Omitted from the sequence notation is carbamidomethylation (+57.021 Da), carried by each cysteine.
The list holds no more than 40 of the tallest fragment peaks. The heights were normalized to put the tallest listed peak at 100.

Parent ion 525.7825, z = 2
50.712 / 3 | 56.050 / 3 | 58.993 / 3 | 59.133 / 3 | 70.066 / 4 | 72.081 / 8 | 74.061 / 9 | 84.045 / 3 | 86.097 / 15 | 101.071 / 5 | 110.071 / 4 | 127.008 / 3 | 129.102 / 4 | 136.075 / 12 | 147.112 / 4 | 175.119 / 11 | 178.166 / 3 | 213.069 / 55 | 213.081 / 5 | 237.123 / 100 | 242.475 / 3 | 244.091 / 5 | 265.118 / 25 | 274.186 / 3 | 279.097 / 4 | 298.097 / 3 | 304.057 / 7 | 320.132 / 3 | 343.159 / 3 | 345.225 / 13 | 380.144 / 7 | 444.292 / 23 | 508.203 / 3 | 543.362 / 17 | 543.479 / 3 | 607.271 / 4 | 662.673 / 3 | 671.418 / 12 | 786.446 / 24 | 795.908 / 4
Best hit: TYDQVVAVR (confidence 99%)
PTMs: none
Formula: C46H75N13O15
Source protein: GMP synthase [glutamine-hydrolyzing] (GUA1, J9VUY6)
Protein positions: 484-492
Species: Cryptococcus neoformans
Neutral mass: 1049.550 Da
Residues whose order the peaks leave open: T1-Y2
Ion assignments:
50.712 / 3 = ? | 56.050 / 3 = ? | 58.993 / 3 = ? | 59.133 / 3 = ? | 70.066 / 4 = ? | 72.081 / 8 = V immonium | 74.061 / 9 = a1 | 84.045 / 3 = Q-NH3 immonium | 86.097 / 15 = ? | 101.071 / 5 = Q immonium | 110.071 / 4 = ? | 127.008 / 3 = ? | 129.102 / 4 = ? | 136.075 / 12 = Y immonium | 147.112 / 4 = ? | 175.119 / 11 = y1 | 178.166 / 3 = ? | 213.069 / 55 = ? | 213.081 / 5 = ? | 237.123 / 100 = a2 | 242.475 / 3 = ? | 244.091 / 5 = int DQ | 265.118 / 25 = b2 | 274.186 / 3 = y2 | 279.097 / 4 = int YD | 298.097 / 3 = ? | 304.057 / 7 = ? | 320.132 / 3 = ? | 343.159 / 3 = int DQV | 345.225 / 13 = y3 | 380.144 / 7 = b3 | 444.292 / 23 = y4 | 508.203 / 3 = b4 | 543.362 / 17 = y5 | 543.479 / 3 = ? | 607.271 / 4 = b5 | 662.673 / 3 = ? | 671.418 / 12 = y6 | 786.446 / 24 = y7 | 795.908 / 4 = ?

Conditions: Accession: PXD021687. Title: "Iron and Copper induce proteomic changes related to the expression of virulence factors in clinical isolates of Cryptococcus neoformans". Sample from Cryptococcus neoformans VNI. The study asks how combined iron and copper exposure changes the cytoplasmic proteome of two clinical isolates of Cryptococcus neoformans var. grubii VNI with high and low pathogenicity. Each isolate was grown in minimal medium with or without 50 µM iron plus 500 µM copper, in four biological replicates, and the conditions were compared by label-free quantitative proteomics. Conditions of this sample: strain: clinical isolate 2807 (VNI); material: cytoplasmic protein extract of yeast cells; medium: minimal medium. The digestion used trypsin. Acquisition was done on Q Exactive HF.